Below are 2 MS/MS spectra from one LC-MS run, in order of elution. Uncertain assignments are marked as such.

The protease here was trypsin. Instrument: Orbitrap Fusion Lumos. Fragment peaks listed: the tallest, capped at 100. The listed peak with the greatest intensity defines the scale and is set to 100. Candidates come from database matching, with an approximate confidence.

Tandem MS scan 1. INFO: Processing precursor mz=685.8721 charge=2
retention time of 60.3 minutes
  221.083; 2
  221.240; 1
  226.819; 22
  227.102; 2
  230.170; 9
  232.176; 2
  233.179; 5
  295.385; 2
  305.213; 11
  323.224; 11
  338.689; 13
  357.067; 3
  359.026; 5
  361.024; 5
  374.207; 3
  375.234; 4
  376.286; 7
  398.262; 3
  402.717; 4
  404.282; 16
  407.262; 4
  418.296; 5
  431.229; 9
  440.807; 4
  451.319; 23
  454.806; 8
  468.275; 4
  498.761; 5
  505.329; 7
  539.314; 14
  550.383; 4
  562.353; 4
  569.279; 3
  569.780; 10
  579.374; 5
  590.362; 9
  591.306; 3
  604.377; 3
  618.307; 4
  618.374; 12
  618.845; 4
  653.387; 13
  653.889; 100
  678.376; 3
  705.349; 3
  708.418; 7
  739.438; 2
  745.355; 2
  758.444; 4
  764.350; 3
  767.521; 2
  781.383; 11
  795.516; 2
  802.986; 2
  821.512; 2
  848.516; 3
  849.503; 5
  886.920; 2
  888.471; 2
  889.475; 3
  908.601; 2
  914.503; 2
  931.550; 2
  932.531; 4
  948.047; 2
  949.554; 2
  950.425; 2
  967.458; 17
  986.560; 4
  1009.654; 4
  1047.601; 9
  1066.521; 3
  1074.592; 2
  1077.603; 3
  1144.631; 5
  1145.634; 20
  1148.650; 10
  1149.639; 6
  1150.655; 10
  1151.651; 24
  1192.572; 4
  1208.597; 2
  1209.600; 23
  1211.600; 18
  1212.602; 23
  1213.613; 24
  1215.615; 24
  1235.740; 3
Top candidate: (tmtpro)-VWPASSYTR
Reliability: fair, 65%
Measured neutral mass: 1369.730 Da
Ions assigned: y(8) (967.46), b(1) (404.28), tag ion (305.21), y(7) (781.38), b(2) (590.36), a(1) (376.29), b(4) (758.44), y(7)-NH3 (764.35), b(6)-H2O (914.50), y(8)-NH3 (950.43)

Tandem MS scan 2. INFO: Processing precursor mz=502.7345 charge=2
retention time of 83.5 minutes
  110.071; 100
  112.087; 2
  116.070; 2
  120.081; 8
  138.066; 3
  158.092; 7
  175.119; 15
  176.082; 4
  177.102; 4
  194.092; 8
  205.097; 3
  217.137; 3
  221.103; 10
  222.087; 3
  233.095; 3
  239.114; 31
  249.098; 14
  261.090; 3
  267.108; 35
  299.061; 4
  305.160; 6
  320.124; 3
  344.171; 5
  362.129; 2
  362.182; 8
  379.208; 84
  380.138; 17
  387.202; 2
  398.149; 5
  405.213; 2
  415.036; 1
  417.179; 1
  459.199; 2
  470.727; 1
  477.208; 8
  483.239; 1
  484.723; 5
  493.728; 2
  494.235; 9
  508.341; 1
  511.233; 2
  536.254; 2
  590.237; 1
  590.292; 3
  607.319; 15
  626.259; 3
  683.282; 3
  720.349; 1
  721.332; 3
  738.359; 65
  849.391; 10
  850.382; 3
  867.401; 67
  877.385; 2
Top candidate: not identified
Measured neutral mass: 1003.454 Da